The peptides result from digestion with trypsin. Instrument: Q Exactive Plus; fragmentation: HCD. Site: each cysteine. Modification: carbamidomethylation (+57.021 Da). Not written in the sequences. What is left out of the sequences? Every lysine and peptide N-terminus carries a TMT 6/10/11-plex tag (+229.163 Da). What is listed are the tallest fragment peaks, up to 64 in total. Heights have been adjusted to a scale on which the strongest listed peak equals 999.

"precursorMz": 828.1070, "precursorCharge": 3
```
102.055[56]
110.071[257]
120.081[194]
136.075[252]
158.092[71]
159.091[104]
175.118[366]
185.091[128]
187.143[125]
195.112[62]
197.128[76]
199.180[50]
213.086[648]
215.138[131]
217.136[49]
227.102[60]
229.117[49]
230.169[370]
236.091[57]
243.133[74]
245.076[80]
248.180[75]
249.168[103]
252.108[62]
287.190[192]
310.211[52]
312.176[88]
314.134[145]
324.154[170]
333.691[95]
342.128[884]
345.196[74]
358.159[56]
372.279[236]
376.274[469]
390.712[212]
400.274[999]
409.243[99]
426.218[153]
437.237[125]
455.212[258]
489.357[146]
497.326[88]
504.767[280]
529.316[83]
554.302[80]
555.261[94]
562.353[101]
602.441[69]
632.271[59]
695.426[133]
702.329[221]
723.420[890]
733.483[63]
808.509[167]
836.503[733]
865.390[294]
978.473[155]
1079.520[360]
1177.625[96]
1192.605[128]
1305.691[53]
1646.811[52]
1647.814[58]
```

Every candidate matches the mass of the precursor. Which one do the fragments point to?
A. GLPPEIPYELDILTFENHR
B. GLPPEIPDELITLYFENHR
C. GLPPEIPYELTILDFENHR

(B)

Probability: 0.99
Assigned peaks: 175.118 y1, 312.176 y2, 426.218 y3, 555.261 y4, 702.329 y5, 865.390 y6, 978.473 y7, 1079.520 y8, 1192.605 y9, 1305.691 y10, 1646.811 y13, 287.190 b1, 400.274 b2, 497.326 b3, 723.420 b5, 836.503 b6, 1177.625 b9, 158.092 y1-NH3, 372.279 a2, 695.426 a5, 808.509 a6, 185.091 internal-PD-CO, 187.143 internal-IT-CO, 195.112 internal-PP, 197.128 internal-IT-H2O, 213.086 internal-PD, 215.138 internal-IT, 227.102 internal-PE, 243.133 internal-EI, 245.076 internal-DE, 252.108 internal-NH, 324.154 internal-PPE, 342.128 internal-PDE, 358.159 internal-DEL, 437.237 internal-LPPE, 455.212 internal-EIPD, 102.055 immonium E, 110.071 immonium H, 120.081 immonium F, 136.075 immonium Y, 230.169 whole tag, 1647.814 y13 M+1